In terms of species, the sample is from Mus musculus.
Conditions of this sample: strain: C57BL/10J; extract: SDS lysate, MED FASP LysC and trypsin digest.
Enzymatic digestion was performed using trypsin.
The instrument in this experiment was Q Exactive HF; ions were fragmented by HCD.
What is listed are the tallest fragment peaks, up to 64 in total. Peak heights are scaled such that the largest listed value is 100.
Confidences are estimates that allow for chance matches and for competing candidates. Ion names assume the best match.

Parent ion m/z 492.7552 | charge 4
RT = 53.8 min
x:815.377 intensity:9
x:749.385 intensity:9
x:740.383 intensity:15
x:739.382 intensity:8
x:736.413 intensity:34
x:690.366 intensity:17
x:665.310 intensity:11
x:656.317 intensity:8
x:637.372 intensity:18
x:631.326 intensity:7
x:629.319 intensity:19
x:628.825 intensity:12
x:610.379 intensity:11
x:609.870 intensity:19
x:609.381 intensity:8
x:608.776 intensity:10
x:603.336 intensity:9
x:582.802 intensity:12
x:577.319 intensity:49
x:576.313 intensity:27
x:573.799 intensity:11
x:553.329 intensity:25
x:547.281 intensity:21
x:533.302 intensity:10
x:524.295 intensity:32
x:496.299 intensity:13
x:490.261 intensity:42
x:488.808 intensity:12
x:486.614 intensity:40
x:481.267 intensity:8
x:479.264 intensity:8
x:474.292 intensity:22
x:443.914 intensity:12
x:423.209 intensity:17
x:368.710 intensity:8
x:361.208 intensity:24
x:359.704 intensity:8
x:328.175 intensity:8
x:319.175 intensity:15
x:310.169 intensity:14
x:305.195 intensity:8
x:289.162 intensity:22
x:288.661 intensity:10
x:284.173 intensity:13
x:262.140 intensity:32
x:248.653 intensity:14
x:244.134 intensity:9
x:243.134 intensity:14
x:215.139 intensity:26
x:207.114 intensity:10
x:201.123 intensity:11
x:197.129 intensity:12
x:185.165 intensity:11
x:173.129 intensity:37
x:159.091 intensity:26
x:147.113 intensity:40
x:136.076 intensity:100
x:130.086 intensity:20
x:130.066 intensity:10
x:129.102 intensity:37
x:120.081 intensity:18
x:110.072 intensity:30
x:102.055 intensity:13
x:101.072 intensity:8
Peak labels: 147.113 is y1, 262.140 is y2, 361.208 is y3, 474.292 is y4, 603.336 is y5, 690.366 is y6, 423.209 is b3, 319.175 is b5(2+), 736.413 is b6, 368.710 is b6(2+), 490.261 is b8(2+), 547.281 is b9(2+), 582.802 is b10(2+), 129.102 is y1-H2O, 130.086 is y1-NH3, 310.169 is b5-H2O(2+), 359.704 is b6-H2O(2+), 573.799 is b10-H2O(2+), 102.055 is imm(E), 110.072 is imm(H), 159.091 is imm(W)
Proposed peptide: REHLTVWGNANSEIVDK
P(correct): 99%
Chemical formula: C85H134N26O28 | Precursor mass error: +2.8 ppm | Intensity explained: 38% | Backbone bonds with an ion: 12 of 16 | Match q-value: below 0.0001 | Taxon: Mus musculus | Measured neutral mass: 1966.992 Da | Order not fixed by the main ion series: R1-H3, L4-T5, W7-G8